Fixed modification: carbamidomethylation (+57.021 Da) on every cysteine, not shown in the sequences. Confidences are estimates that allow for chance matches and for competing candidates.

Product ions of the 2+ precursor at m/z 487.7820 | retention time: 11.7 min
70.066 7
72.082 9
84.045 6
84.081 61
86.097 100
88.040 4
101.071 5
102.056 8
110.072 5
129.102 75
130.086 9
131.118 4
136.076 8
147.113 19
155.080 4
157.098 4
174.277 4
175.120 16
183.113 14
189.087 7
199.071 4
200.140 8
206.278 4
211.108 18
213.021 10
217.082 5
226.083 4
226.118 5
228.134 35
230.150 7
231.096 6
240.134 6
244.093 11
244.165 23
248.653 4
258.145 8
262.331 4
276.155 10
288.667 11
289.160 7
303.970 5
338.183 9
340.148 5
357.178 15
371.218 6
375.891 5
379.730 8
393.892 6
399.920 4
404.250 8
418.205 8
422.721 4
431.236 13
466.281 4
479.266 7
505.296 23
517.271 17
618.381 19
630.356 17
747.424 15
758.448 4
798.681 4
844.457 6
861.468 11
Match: LNEITKEK, 99%
Chemical formula: C42H75N11O15
Calculated monoisotopic mass: 973.5444 Da
Cleavages seen: 7 of 7
Protein: Glycogen debranching enzyme (Agl, F8VPN4)
Protein's organism: Mus musculus
Neutral mass: 973.549 Da
Order not shown by the fragments: none
Explained peaks: 84.045 -> E-H2O immonium | 84.081 -> K-NH3 immonium | 86.097 -> L/I immonium | 102.056 -> E immonium | 129.102 -> y1-H2O | 130.086 -> y1-NH3 | 147.113 -> y1 | 200.140 -> a2 | 211.108 -> b2-NH3 | 226.083 -> internal NE-H2O | 228.134 -> b2 | 230.150 -> internal TK | 244.093 -> internal NE | 258.145 -> y2-H2O | 276.155 -> y2 | 340.148 -> b3-NH3 | 357.178 -> b3 | 404.250 -> y3 | 422.721 -> y7-NH3^2+ | 431.236 -> y7^2+ | 479.266 -> prec-NH3^2+ | 505.296 -> y4 | 618.381 -> y5 | 747.424 -> y6 | 861.468 -> y7

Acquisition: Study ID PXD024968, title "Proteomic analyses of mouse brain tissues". The sample is from Mus musculus. Cleavage enzyme: trypsin. Fragment spectra were generated by HCD and measured on Q Exactive HF.